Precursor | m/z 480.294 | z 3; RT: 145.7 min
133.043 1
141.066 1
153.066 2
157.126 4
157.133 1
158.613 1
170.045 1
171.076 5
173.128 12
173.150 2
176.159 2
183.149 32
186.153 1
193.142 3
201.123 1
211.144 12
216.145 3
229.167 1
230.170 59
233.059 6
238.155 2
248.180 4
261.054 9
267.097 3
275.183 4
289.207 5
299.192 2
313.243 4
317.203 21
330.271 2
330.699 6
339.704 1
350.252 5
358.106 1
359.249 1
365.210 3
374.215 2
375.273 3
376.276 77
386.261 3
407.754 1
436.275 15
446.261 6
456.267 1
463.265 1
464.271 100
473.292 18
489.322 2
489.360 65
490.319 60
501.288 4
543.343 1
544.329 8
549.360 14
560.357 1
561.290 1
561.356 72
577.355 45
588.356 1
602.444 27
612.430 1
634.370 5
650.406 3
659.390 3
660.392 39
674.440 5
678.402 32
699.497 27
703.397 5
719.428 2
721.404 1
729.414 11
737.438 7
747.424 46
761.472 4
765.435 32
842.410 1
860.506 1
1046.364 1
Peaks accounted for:
173.128 → int(SI-28)
201.123 → int(SI)
230.170 → whole tag
289.207 → a1
317.203 → b1
359.249 → y1-17
376.276 → y1
436.275 → a2
446.261 → b2-18
464.271 → b2
473.292 → y2-17
490.319 → y2
543.343 → y3-18
544.329 → y3-17
549.360 → a3
561.356 → y3
577.355 → b3
650.406 → a4
660.392 → b4-18
674.440 → y4
678.402 → b4
737.438 → a5
747.424 → b5-18
761.472 → y5
765.435 → b5
860.506 → b6-18
Putative peptide: [TMT6plex]-SFITSIANK[TMT6plex], probability 99%
Modified residues: a TMT 6/10/11-plex tag on the N-terminus and a TMT 6/10/11-plex tag on K9 | Elemental formula: C60[13C]8H113N13[15N]2O18 | Explained intensity: 70% | Bonds covered: 8 of 8 | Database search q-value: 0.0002 | Protein: Dihydropyrimidine dehydrogenase [NADP(+)] (DPYD, Q12882) | Species: Homo sapiens | Observed mass: 1437.860 Da

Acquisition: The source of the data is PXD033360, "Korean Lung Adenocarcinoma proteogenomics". The sample analysed here came from Homo sapiens. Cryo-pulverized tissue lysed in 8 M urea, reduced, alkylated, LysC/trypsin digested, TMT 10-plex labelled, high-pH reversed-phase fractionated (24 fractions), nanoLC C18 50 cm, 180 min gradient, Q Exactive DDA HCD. Sample conditions: material: lung tissue; clinical group: never-smoker lung adenocarcinoma without EGFR or ALK alteration; extract: tryptic peptides, high-pH reversed-phase fraction, global proteome; fraction: 4. Proteins were proteolysed with trypsin. Spectra were acquired by HCD fragmentation; the instrument was Q Exactive.